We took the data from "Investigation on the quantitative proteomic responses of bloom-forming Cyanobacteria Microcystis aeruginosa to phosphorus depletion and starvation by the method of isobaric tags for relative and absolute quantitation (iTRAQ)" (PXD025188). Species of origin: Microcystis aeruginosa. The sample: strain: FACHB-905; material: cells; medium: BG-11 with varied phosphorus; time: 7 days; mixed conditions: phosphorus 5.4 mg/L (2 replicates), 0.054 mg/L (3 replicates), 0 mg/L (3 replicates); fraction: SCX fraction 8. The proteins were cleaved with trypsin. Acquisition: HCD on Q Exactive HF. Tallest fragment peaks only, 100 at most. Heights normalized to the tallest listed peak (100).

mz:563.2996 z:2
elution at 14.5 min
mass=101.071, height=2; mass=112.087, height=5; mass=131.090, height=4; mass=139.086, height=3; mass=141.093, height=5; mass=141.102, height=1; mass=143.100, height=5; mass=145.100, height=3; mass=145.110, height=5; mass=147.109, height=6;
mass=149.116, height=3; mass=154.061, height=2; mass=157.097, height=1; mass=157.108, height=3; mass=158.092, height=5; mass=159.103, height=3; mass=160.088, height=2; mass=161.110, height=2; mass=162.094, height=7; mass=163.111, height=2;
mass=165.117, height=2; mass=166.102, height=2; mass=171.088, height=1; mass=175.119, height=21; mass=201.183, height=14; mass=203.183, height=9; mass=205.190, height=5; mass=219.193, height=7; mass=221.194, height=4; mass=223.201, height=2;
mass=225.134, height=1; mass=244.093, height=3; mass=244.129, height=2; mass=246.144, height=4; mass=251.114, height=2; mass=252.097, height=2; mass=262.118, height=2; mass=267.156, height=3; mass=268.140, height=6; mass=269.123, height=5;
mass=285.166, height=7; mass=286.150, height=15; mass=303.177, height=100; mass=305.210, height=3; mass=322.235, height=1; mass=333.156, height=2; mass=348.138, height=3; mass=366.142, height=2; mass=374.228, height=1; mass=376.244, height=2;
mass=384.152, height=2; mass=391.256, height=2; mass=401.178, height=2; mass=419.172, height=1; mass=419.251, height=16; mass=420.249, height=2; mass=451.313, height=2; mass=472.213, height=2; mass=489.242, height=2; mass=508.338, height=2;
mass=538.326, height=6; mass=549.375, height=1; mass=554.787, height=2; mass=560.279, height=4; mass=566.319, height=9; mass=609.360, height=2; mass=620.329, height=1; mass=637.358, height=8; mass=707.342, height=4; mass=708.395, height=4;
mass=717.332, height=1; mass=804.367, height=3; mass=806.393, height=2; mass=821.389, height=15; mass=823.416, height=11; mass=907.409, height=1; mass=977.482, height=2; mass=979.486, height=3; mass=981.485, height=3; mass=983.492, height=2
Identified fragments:
y2	303.177
y1	175.119
b1	419.251
y2-NH3	286.150
b5	823.416
b2	566.319
b3	637.358
y2-H2O	285.166
a2	538.326
y1-NH3	158.092
immonium R-NH3	112.087
y5	560.279
b4	708.395
y6	707.342
tag ion	305.210
y1-H2O	157.108
int DQ	244.093
immonium Q	101.071
b5-NH3	806.393
y4	489.242
y3-NH3	401.178
y4-NH3	472.213
prec-NH3²⁺	554.787
a1	391.256
a3	609.360
b3-NH3	620.329
Suggested sequence: (+304.21)-NFAADQR - 0.99
PTMs: an iTRAQ 8-plex tag on the N-terminus
Molecular formula: C41[13C]7H76N15[15N]O15
Explained intensity: 57%
Cleavages seen: 6 of 6
From protein: Phycocyanin alpha subunit (cpcA1, B0JHB6)
Position in protein: 73-79
Taxon: Microcystis aeruginosa
Observed mass: 1124.585 Da
Stretches of unproven order: none